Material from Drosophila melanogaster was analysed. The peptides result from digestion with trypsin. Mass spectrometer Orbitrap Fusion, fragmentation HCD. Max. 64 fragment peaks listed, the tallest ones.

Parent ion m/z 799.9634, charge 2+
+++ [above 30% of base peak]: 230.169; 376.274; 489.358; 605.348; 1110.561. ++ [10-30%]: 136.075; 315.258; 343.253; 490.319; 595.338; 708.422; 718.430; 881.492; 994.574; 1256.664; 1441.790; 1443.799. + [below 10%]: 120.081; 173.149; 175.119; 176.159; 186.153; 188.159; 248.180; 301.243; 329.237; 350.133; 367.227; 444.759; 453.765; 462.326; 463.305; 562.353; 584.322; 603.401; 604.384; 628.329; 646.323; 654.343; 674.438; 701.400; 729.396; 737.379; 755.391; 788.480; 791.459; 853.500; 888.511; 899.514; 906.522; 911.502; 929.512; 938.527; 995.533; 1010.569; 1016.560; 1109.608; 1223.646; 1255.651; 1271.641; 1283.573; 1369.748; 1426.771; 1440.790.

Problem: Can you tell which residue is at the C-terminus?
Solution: It is lysine (K).

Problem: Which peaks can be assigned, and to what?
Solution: 120.081 = imm F, 136.075 = imm Y, 230.169 = tag ion, 315.258 = a1, 343.253 = b1, 376.274 = y1, 462.326 = a2, 489.358 = y2, 490.319 = b2, 604.384 = y3, 605.348 = b3, 701.400 = y4-NH3, 718.430 = b4, 853.500 = a5, 881.492 = b5, 994.574 = y6, 995.533 = b6, 1109.608 = y7, 1110.561 = b7, 1223.646 = b8, 1256.664 = y8

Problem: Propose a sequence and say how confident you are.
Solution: [TMT6plex]-LFDIYNDIK[TMT6plex] - confident

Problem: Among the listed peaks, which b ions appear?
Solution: b1, b2, b3, b4, b5, b6, b7 and b8.

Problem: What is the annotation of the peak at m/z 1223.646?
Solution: The ion b8 gives the peak at m/z 1223.646; it corresponds to the first 8 residues (LFDIYNDI), charge 1+.